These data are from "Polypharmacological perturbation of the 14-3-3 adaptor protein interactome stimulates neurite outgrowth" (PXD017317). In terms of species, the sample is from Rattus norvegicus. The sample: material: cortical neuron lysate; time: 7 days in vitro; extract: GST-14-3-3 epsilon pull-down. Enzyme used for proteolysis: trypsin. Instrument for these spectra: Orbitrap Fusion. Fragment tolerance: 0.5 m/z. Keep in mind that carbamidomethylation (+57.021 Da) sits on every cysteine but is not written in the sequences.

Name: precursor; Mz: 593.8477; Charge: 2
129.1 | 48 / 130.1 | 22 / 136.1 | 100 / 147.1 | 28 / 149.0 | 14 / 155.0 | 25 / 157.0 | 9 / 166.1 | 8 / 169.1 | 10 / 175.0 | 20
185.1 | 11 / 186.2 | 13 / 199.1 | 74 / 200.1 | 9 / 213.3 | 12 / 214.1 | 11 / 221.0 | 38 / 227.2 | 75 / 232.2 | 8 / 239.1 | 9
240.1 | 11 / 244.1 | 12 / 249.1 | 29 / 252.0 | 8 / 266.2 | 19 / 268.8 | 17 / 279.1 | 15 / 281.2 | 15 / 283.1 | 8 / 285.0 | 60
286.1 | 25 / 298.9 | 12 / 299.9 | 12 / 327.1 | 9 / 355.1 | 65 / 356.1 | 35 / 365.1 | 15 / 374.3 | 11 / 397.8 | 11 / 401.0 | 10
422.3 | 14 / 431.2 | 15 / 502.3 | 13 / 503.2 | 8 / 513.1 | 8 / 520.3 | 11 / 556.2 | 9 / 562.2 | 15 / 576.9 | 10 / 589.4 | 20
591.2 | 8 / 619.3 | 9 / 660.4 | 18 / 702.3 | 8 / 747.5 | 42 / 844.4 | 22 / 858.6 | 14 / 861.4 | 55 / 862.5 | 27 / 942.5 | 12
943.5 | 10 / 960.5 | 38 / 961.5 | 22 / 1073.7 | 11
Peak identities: b2+ = 227.2 | a2+ = 199.1 | y8+ = 861.4 | y7+ = 747.5 | y9+ = 960.5 | y8+ 13C = 862.5 | y9+ 13C = 961.5 | y5+ = 589.4 | y1+ = 175.0 | y6+ = 660.4 | y3+ = 431.2 | b4-H2O+ or y8-H2O++ = 422.3 | y4+ = 502.3 | y9-H2O+ = 942.5 | y7++ = 374.3 | y10+ = 1073.7
ID: ILVNSASAQKR [99%]
Chemical formula: C50H91N17O16
Monoisotopic mass: 1185.6830 Da
Error: -1.8 ppm
Backbone bonds with an ion: 9 of 10
Precursor neutral mass: 1185.681 Da
Residues the ladder does not order: Q9-K10